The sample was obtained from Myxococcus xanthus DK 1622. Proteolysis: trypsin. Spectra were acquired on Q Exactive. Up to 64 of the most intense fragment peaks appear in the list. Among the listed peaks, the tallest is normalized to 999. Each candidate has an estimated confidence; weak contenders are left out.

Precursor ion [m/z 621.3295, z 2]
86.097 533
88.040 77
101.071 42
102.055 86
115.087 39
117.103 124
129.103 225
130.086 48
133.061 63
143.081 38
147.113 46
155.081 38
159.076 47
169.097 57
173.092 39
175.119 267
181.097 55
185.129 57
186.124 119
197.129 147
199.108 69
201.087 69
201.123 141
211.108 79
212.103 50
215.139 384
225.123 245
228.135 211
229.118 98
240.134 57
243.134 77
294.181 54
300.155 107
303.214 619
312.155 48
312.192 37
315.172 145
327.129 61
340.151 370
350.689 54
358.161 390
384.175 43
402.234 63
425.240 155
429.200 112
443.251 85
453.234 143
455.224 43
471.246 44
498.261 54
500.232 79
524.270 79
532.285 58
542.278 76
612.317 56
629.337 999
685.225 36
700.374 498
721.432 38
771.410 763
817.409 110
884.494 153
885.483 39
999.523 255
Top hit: ELDIAAPGGDKR (very strong)
PTMs: none; Molecular formula: C52H88N16O19; Calculated monoisotopic mass: 1240.6412 Da; Intensity explained: 76%; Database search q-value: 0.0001; Protein: Peptidase, S8A (Subtilisin) subfamily (MXAN_3285, Q1D789); Protein positions: 325-336; Organism: Myxococcus xanthus; Order taken from the database: E1-L2, G8-D10
Fragment ions:
mz,ion
629.337,y6
771.410,y8
303.214,y2
86.097,immonium L/I
700.374,y7
358.161,b3
215.139,a2
340.151,b3-H2O
175.119,y1
999.523,y10
225.123,b2-H2O
884.494,y9
315.172,y6++
453.234,b4-H2O
201.123,internal-LD-CO
300.155,internal-DIA
229.118,internal-LD
102.055,a1
443.251,a4
524.270,b5-H2O
88.040,immonium D
243.134,b2
542.278,b5
327.129,internal-PGGD
532.285,y5
169.097,internal-AP
185.129,internal-IA
240.134,internal-AAP
612.317,p-H2O++
350.689,y7++
212.103,internal-PGG
471.246,b4
455.224,internal-PGGDK
115.087,internal-AA-CO
143.081,internal-AA
155.081,internal-PG